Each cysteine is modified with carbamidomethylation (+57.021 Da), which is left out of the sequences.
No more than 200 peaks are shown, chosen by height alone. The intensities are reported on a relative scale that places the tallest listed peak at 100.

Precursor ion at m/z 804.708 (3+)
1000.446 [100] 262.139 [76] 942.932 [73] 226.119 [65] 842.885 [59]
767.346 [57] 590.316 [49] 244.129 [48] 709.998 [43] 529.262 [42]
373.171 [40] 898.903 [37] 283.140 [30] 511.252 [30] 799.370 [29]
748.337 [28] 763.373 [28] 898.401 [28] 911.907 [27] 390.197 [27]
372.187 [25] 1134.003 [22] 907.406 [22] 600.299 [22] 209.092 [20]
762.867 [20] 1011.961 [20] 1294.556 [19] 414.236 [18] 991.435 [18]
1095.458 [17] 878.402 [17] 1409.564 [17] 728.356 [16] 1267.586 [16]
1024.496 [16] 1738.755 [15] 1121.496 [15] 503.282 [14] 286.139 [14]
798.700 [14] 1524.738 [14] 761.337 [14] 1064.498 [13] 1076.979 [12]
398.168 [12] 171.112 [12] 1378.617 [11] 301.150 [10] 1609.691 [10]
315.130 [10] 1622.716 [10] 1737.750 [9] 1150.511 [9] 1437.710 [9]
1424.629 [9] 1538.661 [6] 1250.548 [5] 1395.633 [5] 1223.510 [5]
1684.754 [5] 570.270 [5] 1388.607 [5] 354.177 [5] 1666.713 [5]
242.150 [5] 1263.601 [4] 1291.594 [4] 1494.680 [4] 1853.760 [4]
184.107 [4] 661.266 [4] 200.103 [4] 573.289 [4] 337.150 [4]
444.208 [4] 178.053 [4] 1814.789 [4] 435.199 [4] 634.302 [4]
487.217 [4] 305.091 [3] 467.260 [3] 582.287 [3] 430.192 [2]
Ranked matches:
#1 LGDKDAQCSGLQDRYDSLQDK (0.99)
Explained intensity: 52% | Bond coverage: 15 of 20 | Organism: Salmo salar | Neutral mass: 2411.102 Da
Peaks accounted for: 171.112 b2 | 200.103 AQ internal | 242.150 LQ internal | 244.129 y2-H2O | 262.139 y2 | 286.139 b3 | 301.150 GDK internal | 305.091 CSG internal | 315.130 DAQ internal | 372.187 y3-H2O | 373.171 y3-NH3 | 390.197 y3 | 414.236 b4 | 430.192 DKDA internal | 435.199 DRY internal | 444.208 DSLQ internal | 503.282 y4 | 511.252 b5-H2O | 529.262 b5 | 570.270 y9 2+ | 573.289 y5-NH3 | 582.287 b6-H2O | 590.316 y5 | 600.299 b6 | 634.302 y10 2+ | 728.356 b7 | 762.867 y13 2+ | 763.373 y13 2+ 13C | 798.700 precursor-H2O 3+ | 842.885 y14 2+ | 898.401 y15-NH3 2+ | 898.903 y15-NH3 2+ 13C | 911.907 b16 2+ | 991.435 y17-NH3 2+ | 1011.961 b18 2+ | 1024.496 y8 | 1121.496 y19 2+ | 1250.548 y10-NH3 | 1267.586 y10 | 1388.607 b13 | 1437.710 y12 | 1524.738 y13 | 1684.754 y14

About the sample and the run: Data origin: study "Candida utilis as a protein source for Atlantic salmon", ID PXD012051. Taxonomy: Salmo salar. The proteins underwent trypsin digestion. Mass spectrometer used: Q Exactive.